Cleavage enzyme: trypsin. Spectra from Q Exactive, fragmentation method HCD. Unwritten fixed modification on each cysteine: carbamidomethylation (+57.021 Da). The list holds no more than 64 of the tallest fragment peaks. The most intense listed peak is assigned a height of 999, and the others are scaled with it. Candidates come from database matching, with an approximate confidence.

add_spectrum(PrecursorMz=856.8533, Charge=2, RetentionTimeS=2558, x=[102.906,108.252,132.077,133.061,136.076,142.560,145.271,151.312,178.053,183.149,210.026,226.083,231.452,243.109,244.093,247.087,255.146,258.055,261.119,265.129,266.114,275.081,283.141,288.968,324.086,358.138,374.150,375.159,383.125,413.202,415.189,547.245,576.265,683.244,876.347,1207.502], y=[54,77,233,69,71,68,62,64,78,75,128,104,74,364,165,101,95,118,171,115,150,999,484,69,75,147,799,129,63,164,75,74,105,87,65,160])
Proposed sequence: NCVPISDYGCTANQN [0.90]
Formula: C68H105N21O27S2 | Theoretical neutral mass: 1711.6930 Da | Mass error: -0.6 ppm | Bond coverage: 6 of 14 | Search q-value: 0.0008
Labelled peaks: y1 133.061 | imm Y 136.076 | y2-H2O 243.109 | y2-NH3 244.093 | a2 247.087 | b2-NH3 258.055 | y2 261.119 | b2 275.081 | y3-NH3 358.138 | b3 374.150 | y3 375.159 | int. PISD 413.202 | y5 547.245 | int. PISDY 576.265